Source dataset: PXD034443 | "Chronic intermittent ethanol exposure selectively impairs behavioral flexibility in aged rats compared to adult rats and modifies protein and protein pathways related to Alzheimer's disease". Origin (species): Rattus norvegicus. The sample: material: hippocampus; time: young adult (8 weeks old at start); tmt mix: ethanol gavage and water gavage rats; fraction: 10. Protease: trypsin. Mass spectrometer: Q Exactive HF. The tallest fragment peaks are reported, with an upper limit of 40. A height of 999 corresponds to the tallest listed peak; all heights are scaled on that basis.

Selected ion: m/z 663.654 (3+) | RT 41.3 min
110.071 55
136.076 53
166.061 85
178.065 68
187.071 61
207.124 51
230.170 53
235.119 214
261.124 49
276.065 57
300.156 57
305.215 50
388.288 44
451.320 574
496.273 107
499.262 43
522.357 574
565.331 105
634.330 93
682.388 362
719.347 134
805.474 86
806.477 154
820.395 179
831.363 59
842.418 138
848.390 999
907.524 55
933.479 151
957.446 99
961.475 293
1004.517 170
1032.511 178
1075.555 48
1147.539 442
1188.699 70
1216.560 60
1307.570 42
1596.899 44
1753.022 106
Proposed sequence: LRDNYGELADC[+57.0215]C[+57.0215]AK[+304.2071]
ID confidence: very high, 99%
Chemical formula: C76[13C]7H134N22[15N]2O28S2; Matched intensity: 75%; Cleavages seen: 9 of 13; Organism: Rattus norvegicus; Observed mass: 1987.940 Da
Peak assignments:
848.390 → b7
451.320 → y1
522.357 → y2
1147.539 → b10
682.388 → y3
961.475 → b8
820.395 → a7
1032.511 → b9
1004.517 → a9
933.479 → a8
842.418 → y4
719.347 → b6
957.446 → y5
187.071 → GE internal
831.363 → b7-17
276.065 → DC[+57.0215] internal
300.156 → GEL internal
136.076 → imm Y
305.215 → whole tag
499.262 → b4
1307.570 → b11